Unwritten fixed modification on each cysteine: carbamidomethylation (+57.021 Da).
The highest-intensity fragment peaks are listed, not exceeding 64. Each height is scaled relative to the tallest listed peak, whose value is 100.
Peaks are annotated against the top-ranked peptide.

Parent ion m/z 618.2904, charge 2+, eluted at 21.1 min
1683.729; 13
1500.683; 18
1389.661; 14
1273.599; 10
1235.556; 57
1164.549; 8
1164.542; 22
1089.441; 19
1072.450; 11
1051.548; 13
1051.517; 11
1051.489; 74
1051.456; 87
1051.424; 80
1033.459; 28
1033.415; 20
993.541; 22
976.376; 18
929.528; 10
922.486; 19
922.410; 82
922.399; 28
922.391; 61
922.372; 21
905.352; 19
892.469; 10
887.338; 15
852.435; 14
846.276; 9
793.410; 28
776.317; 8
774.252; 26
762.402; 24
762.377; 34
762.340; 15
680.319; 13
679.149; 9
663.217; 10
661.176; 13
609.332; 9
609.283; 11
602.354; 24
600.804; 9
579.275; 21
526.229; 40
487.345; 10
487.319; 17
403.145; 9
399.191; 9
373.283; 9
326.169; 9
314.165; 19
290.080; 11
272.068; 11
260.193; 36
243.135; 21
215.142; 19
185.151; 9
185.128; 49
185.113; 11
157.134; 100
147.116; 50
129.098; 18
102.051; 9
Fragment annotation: a2 157.134, y8 1051.456, y7 922.410, y1 147.116, b2 185.128, y8++ 526.229, y2 260.193, y6 762.377, y8-H2O 1033.459, y5 602.354, y9 1164.542, int LE 243.135, b3 314.165, b8 976.376, y4 487.319, int EC 290.080, int EC-H2O 272.068, prec-H2O++ 609.283, b9-NH3 1072.450, y3 373.283, b7-NH3 846.276
Putative peptide: ALECCDNILK
Certainty: 99%
Explained intensity: 45%
Bonds covered: 9 of 9
Precursor neutral mass: 1234.566 Da
Order not fixed by the main ion series: none

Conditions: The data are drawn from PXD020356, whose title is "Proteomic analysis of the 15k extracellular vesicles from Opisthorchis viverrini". The sample was sourced from Opisthorchis viverrini. Sample conditions: material: extracellular vesicles pelleting at 15,000 g (microvesicles); extract: EV cargo (luminal) proteins. The digestion used trypsin. Instrument = TripleTOF 6600.